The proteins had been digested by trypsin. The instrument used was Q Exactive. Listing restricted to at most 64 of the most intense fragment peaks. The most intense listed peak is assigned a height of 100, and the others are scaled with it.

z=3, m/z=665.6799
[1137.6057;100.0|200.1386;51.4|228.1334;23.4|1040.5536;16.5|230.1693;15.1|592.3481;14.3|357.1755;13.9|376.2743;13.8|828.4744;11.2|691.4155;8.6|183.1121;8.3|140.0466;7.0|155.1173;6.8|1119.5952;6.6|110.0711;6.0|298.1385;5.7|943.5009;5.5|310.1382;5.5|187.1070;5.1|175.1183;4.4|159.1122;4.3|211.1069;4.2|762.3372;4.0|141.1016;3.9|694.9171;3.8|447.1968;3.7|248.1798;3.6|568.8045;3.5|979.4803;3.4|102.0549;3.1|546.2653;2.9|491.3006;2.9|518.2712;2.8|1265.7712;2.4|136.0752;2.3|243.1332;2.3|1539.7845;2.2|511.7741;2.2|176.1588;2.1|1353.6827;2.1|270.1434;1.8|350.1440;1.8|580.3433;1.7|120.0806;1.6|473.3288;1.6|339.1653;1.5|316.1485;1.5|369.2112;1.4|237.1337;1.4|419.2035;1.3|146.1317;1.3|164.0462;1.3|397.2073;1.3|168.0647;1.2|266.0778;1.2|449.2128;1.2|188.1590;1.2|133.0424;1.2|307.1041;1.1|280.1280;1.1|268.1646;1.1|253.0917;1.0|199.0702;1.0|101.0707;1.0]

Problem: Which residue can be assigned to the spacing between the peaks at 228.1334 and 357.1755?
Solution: The step is 129.0421; glutamate (E) has residue mass 129.0426 and matches it.

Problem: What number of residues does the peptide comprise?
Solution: Peptide length = 16 residues.

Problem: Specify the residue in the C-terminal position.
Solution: K, lysine.

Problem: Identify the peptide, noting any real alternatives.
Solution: NIEVSVTDPPDHVTDK[+229.1629]
Estimated confidence: confident, 99%
Not ruled out: none

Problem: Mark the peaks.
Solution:
102.0549	immonium E
110.0711	immonium H
159.1122	int. VS-CO
187.1070	int. VS
200.1386	a2
211.1069	b2-NH3
228.1334	b2
230.1693	whole tag
237.1337	int. HV
243.1332	int. IE
253.0917	int. DH
298.1385	int. EVS-H2O
310.1382	int. DPP
316.1485	int. EVS
339.1653	b3-H2O
350.1440	int. PDH
357.1755	b3
376.2743	y1
447.1968	int. PPDH
449.2128	int. PDHV
491.3006	y2
511.7741	y7-H2O 2+
546.2653	int. PPDHV
592.3481	y3
691.4155	y4
828.4744	y5
943.5009	y6
1040.5536	y7
1119.5952	y8-H2O
1137.6057	y8
1353.6827	y10
1539.7845	y12

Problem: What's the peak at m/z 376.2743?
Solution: The peak at m/z 376.2743 is assigned to y1, which represents the last residue (K), charge 1+.

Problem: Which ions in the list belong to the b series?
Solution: b2 and b3.

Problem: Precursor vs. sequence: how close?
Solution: With a calculated m/z of 665.6793, the error comes to +1.0 ppm.

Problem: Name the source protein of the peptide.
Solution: VWFA domain-containing protein (NEMVEDRAFT_v1g207953, A7S7E3), residues 4774 to 4789.